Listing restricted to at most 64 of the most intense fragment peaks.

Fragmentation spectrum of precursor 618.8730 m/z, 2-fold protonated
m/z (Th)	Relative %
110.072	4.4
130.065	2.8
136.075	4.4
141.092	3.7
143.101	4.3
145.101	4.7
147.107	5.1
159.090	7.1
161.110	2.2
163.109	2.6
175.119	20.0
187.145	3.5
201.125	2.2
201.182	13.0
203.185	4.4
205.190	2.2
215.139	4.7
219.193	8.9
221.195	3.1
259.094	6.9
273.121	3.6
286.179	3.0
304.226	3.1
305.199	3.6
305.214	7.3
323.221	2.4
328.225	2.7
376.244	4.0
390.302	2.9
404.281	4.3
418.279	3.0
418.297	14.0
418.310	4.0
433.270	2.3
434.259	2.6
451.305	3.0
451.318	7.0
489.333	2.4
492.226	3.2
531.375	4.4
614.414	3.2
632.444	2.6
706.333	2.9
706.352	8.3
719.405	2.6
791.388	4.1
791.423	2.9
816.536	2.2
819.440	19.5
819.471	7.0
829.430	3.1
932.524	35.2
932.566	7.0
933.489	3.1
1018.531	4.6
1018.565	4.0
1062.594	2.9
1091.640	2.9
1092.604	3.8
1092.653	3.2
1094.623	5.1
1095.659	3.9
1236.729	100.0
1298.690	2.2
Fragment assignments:
- 175.12: y1 +R
- 492.23: y4 +AMD
- 706.35: y6 +TL
- 819.44: y7 +I
- 418.30: b1 +(itraq8)-L
- 531.38: b2 +I
- 816.54: b5 +TLA
- 273.12: y2-NH3
- 614.41: b3-H2O
- 390.30: a1
- 1236.73: precursor
- 305.21: tag ion
What it could be:
  (itraq8)-LITLAMDR, 90%
PTMs: an iTRAQ 8-plex tag on the N-terminus; Monoisotopic mass: 1235.7214 Da; Error: +8.1 ppm; Intensity explained: 44%; Cleavages seen: 5 of 7; Residues the ladder does not order: T3-L4, M6-D7

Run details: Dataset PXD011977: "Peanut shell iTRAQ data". The sample was obtained from Arachis hypogaea. Experimental condition: run type: fraction series; material: shell; extract: high-pH reversed-phase peptide fraction; itraq channels: mixed treatment conditions. Protein digestion was performed with trypsin. Note that the instrument was TripleTOF 5600.